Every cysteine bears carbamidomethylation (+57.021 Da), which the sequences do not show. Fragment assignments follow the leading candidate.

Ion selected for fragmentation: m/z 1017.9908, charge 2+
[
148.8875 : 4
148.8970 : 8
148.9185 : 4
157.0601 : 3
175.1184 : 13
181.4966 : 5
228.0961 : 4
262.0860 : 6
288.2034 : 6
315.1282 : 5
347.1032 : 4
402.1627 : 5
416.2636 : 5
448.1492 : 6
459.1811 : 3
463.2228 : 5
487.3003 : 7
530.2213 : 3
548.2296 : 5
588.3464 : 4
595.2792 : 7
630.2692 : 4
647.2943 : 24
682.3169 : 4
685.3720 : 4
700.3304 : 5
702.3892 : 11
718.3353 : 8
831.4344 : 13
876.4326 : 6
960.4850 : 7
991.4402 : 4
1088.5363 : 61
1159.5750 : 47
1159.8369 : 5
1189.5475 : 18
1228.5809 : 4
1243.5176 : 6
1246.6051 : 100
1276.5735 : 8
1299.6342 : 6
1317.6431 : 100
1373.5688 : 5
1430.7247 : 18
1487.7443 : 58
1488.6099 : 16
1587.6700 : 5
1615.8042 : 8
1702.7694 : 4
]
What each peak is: [(175.1184, "y1 +R"), (288.2034, "y2 +L"), (416.2636, "y3 +Q"), (487.3003, "y4 +A"), (588.3464, "y5 +T"), (702.3892, "y6 +N"), (831.4344, "y7 +E"), (960.4850, "y8 +E"), (1088.5363, "y10 +AG"), (1159.5750, "y11 +A"), (1246.6051, "y12 +S"), (1317.6431, "y13 +A"), (1430.7247, "y14 +L"), (1487.7443, "y15 +G"), (1615.8042, "y16 +Q"), (548.2296, "b6"), (718.3353, "b8 +GL"), (1228.5809, "y12-H2O"), (1299.6342, "y13-H2O"), (228.0961, "b3-H2O"), (315.1282, "b4-H2O"), (402.1627, "b5-H2O"), (530.2213, "b6-H2O"), (700.3304, "b8-H2O")]
Rank 1: ASSSSQGLASAAGEENTAQLR, 99%
PTMs: none | Formula: C80H135N27O35 | Explained intensity: 75% | Backbone bonds with an ion: 15 of 20 | Source protein: Phosphoglycerate mutase family protein (TGME49_276210, S8GJA5) | Organism: Toxoplasma gondii

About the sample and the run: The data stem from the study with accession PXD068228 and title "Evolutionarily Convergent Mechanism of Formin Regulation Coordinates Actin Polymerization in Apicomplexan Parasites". Taxonomy: Toxoplasma gondii ME49. Recorded for this sample: strain: ME49; extract: in-gel tryptic digest. The protein sample was treated with trypsin for digestion. What were the spectra measured on? Orbitrap Eclipse.